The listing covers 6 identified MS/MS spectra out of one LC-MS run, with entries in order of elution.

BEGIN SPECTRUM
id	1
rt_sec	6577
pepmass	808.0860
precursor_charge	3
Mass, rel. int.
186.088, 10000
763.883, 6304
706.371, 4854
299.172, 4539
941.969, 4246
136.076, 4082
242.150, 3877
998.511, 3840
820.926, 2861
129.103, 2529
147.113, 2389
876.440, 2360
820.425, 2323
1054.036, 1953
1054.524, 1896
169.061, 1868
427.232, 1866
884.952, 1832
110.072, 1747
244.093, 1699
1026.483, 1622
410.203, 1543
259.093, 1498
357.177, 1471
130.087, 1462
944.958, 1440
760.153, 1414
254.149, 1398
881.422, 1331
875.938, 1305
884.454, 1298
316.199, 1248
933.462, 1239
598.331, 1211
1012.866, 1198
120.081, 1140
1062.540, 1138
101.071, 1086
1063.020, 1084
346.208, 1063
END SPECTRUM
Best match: ANLQIDQIN(deam)TDLNLERSHAQK, probability 99%
Explained intensity: 79% | Cleavages seen: 11 of 20 | Measured neutral mass: 2421.236 Da
Peak annotations:
- imm Q, 101.071
- imm H, 110.072
- y1-H2O, 129.103
- y1-NH3, 130.087
- y1, 147.113
- b2-NH3, 169.061
- b2, 186.088
- internal LQ, 242.150
- internal DQ, 244.093
- b3, 299.172
- y3, 346.208
- internal QID, 357.177
- b4-NH3, 410.203
- b4, 427.232
- y10 2+, 598.331
- y12 2+, 706.371
- y13 2+, 763.883
- y14 2+, 820.425
- y14 2+ 13C, 820.926
- y15-NH3 2+, 875.938
- y15-NH3 2+ 13C, 876.440
- y15 2+, 884.454
- y15 2+ 13C, 884.952
- y16-NH3 2+, 933.462
- y16 2+, 941.969
- y17 2+, 998.511
- y18-NH3 2+, 1054.036
- y18 2+, 1062.540

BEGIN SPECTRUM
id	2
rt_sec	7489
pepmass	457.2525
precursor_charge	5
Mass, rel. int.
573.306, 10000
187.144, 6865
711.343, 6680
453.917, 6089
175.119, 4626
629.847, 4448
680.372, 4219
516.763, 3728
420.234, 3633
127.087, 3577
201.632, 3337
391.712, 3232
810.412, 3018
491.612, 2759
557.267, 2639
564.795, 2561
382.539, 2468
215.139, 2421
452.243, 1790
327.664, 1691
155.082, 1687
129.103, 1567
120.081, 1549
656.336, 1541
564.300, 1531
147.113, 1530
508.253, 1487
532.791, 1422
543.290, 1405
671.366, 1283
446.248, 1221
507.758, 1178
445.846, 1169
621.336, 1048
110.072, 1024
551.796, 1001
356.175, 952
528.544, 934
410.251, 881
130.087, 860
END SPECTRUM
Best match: GPVREGDVLTLLESEREARR, probability 99%
Explained intensity: 79% | Cleavages seen: 12 of 19 | Measured neutral mass: 2281.226 Da
Peak annotations:
- a2, 127.087
- b2, 155.082
- y1, 175.119
- internal LT-CO, 187.144
- y3 2+, 201.632
- internal LT, 215.139
- b7 2+, 356.175
- y9 3+, 382.539
- b4, 410.251
- y10 3+, 420.234
- y19 5+, 445.846
- y7 2+, 452.243
- y11 3+, 453.917
- y12 3+, 491.612
- y8-H2O 2+, 507.758
- y8-NH3 2+, 508.253
- y8 2+, 516.763
- y9-H2O 2+, 564.300
- y9-NH3 2+, 564.795
- y9 2+, 573.306
- y10-NH3 2+, 621.336
- y10 2+, 629.847
- y11-H2O 2+, 671.366
- y11 2+, 680.372
- b7, 711.343
- b8, 810.412

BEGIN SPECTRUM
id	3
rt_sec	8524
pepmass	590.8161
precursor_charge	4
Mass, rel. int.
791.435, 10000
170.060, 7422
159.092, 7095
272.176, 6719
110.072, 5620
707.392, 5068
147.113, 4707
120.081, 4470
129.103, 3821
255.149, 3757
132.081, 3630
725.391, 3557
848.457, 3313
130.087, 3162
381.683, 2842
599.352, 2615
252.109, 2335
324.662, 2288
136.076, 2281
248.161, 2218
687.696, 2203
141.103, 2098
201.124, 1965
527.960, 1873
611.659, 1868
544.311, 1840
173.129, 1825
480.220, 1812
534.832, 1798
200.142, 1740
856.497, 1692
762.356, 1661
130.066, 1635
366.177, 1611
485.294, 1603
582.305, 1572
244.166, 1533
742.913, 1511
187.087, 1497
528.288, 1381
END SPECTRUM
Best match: WIDIHNPATN(deam)EVIGRVPQATK, probability 99%
Explained intensity: 69% | Cleavages seen: 14 of 20 | Measured neutral mass: 2359.235 Da
Peak annotations:
- imm H, 110.072
- y1-H2O, 129.103
- y1-NH3, 130.087
- y1, 147.113
- imm W, 159.092
- y2, 248.161
- internal HN, 252.109
- a2, 272.176
- internal DIH, 366.177
- b6-NH3 2+, 381.683
- internal DIHN, 480.220
- y9 2+, 485.294
- y15 3+, 527.960
- b4, 528.288
- y10 2+, 534.832
- y5, 544.311
- y11 2+, 599.352
- y17 3+, 611.659
- y19 3+, 687.696
- y13 2+, 707.392
- y20 3+, 725.391
- y14 2+, 742.913
- b6-NH3, 762.356
- y15 2+, 791.435
- y16 2+, 848.457
- y8, 856.497

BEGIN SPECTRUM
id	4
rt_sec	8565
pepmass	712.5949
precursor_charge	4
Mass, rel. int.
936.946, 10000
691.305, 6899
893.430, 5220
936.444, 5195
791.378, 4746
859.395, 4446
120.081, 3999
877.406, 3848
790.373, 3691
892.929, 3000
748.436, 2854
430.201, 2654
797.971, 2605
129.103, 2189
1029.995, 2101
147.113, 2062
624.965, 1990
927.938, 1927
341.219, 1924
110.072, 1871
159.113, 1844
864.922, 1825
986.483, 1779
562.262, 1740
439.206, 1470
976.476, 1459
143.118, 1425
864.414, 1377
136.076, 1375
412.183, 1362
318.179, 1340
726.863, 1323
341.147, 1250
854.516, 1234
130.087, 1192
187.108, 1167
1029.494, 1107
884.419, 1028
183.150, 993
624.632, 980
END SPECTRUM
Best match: (ac)-ARYEEVSVSGFEEFHRAVEQHNGK, probability 90%
Explained intensity: 77% | Cleavages seen: 9 of 23 | Measured neutral mass: 2846.350 Da
Peak annotations:
- imm H, 110.072
- imm F, 120.081
- y1-H2O, 129.103
- y1-NH3, 130.087
- imm Y, 136.076
- y1, 147.113
- y2-NH3, 187.108
- y3, 318.179
- b7-H2O 2+, 430.201
- b7 2+, 439.206
- b4, 562.262
- y16 3+, 624.632
- y16 3+ 13C, 624.965
- b5, 691.305
- b6, 790.373
- b7-H2O, 859.395
- y14 2+, 864.414
- y14 2+ 13C, 864.922
- b7, 877.406
- y15-NH3 2+, 884.419
- y15 2+, 892.929
- y15 2+ 13C, 893.430
- y16-NH3 2+, 927.938
- y16 2+, 936.444
- y16 2+ 13C, 936.946
- b8, 976.476
- y18 2+, 1029.494
- y18 2+ 13C, 1029.995

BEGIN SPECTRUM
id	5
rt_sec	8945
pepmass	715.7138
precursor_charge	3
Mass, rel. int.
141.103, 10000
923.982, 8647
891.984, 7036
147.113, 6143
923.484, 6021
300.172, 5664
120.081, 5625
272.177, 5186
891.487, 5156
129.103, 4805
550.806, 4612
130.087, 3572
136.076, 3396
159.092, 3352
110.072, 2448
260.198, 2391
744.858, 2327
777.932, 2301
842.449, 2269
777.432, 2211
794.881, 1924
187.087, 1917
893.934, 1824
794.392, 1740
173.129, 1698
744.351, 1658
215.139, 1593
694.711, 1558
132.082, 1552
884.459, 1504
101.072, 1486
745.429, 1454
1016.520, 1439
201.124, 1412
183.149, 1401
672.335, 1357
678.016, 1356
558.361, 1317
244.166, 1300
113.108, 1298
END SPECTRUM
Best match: IWYEHRLIDDM(ox)VAQVLK, probability 99%
Explained intensity: 67% | Cleavages seen: 9 of 16 | Measured neutral mass: 2144.120 Da
Peak annotations:
- imm Q, 101.072
- imm H, 110.072
- y1-H2O, 129.103
- y1-NH3, 130.087
- imm Y, 136.076
- y1, 147.113
- imm W, 159.092
- y4 2+, 244.166
- y2, 260.198
- a2, 272.177
- b2, 300.172
- y5, 558.361
- y16 3+, 678.016
- b11 2+, 744.858
- y13-CH4SO 2+, 745.429
- y13 2+, 777.432
- y13 2+ 13C, 777.932
- b12 2+, 794.392
- y15-CH4SO 2+, 891.487
- y15-CH4SO 2+ 13C, 891.984
- b14 2+, 893.934
- y15 2+, 923.484
- y15 2+ 13C, 923.982
- y16 2+, 1016.520

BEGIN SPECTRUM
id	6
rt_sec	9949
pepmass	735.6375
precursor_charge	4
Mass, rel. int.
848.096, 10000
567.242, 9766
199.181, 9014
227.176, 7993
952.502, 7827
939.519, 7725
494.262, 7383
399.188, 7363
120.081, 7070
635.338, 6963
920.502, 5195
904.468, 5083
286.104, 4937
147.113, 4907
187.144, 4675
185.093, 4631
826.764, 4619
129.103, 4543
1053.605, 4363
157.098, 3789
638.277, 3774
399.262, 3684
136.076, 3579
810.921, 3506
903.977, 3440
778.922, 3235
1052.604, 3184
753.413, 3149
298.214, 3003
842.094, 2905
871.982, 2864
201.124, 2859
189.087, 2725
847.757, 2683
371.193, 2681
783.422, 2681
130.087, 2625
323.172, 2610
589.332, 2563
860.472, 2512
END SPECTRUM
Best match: ILATPPQEDAPSVDIANIRM(ox)PSLPSYK, probability 90%
Explained intensity: 59% | Cleavages seen: 9 of 26 | Measured neutral mass: 2938.521 Da
Peak annotations:
- y1-H2O, 129.103
- y1-NH3, 130.087
- imm Y, 136.076
- y1, 147.113
- a2, 199.181
- b2, 227.176
- b3, 298.214
- internal PPQ, 323.172
- internal PSVD, 399.188
- b4, 399.262
- y4, 494.262
- internal PPQED, 567.242
- y5-H2O, 589.332
- y17 3+, 635.338
- internal PPQEDA, 638.277
- y13 2+, 753.413
- y14-CH4SO 2+, 778.922
- y14 2+, 810.921
- y23 3+, 847.757
- y16-CH4SO 2+, 871.982
- y16 2+, 903.977
- y17-CH4SO 2+, 920.502
- y17 2+, 952.502

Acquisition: The sample was obtained from Homo sapiens. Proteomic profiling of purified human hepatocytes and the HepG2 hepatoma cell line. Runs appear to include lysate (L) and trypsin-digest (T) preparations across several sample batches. Conditions of this sample: method: Q Exactive, LC-MS/MS. Protease: trypsin. Method used for fragmentation: HCD.